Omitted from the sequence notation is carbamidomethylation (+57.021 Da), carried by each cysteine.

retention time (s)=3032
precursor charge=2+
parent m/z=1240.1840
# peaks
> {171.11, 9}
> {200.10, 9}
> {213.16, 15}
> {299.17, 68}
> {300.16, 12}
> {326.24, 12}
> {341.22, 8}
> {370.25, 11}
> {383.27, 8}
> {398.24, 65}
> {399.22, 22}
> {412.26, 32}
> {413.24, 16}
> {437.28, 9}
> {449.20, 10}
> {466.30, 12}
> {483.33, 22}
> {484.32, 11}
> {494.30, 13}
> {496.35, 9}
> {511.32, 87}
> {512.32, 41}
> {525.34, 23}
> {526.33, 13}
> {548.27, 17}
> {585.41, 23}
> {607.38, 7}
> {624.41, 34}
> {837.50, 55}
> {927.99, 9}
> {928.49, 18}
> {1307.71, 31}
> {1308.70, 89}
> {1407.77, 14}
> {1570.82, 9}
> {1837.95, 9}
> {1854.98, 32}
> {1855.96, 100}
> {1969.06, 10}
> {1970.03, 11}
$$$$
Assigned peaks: 585.41 (y5) | 837.50 (y7 +HD) | 1308.70 (y12) | 1407.77 (y13 +V) | 1570.82 (y14 +Y) | 1855.96 (y17 +PST) | 928.49 (y17 2+) | 1969.06 (y18 +I) | 171.11 (b2 +VA) | 299.17 (b3 +Q) | 398.24 (b4 +V) | 511.32 (b5 +I) | 624.41 (b6 +I) | 1837.95 (y17-H2O) | 494.30 (b5-NH3) | 607.38 (b6-NH3) | 370.25 (a4) | 483.33 (a5) | 200.10 (internal AQ) | 213.16 (internal VI) | 300.16 (internal DIA) | 326.24 (internal VII) | 341.22 (internal QVI) | 399.22 (internal IPST) | 412.26 (internal AQVI) | 413.24 (internal DIAL) | 449.20 (internal PSTY) | 548.27 (internal PSTYV)
Proposed sequence: VAQVIIPSTYVPGTTN(+0.98)HDIALLR (prob. 0.90)
Modifications: deamidation on N16; Molecular formula: C112H183N29O34; Monoisotopic mass: 2478.3482 Da; Matched intensity: 79%; Bonds covered: 10 of 22; Organism: Homo sapiens; Order taken from the database: V1-A2, P7-T9, P12-N16, H17-D18, I19-R23

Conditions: The sample under study is from Homo sapiens. Proteins were cut into peptides with trypsin. Fragmentation technique: HCD.